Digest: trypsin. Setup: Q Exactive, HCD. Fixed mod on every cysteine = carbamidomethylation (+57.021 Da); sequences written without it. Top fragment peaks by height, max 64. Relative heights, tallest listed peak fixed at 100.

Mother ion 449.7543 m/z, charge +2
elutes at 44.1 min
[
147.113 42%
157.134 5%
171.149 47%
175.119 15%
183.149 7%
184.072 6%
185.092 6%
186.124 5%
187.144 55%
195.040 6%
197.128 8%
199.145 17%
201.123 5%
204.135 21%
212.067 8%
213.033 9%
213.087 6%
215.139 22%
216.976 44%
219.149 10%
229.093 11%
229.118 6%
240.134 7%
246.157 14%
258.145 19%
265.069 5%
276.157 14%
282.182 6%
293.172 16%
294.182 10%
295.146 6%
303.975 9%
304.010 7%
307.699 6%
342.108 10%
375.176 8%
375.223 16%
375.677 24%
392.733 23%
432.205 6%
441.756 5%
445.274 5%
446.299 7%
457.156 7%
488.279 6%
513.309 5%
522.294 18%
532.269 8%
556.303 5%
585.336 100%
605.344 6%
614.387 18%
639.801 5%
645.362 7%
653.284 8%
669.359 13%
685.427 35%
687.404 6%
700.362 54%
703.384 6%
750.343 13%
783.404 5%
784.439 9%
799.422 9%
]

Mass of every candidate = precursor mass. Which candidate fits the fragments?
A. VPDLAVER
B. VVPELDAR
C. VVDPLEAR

Option C.

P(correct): 99%
Fragment matches: 171.15 a2; 175.12 y1; 199.15 b2; 246.16 y2; 293.17 y5²⁺; 488.28 y4; 585.34 y5; 700.36 y6; 799.42 y7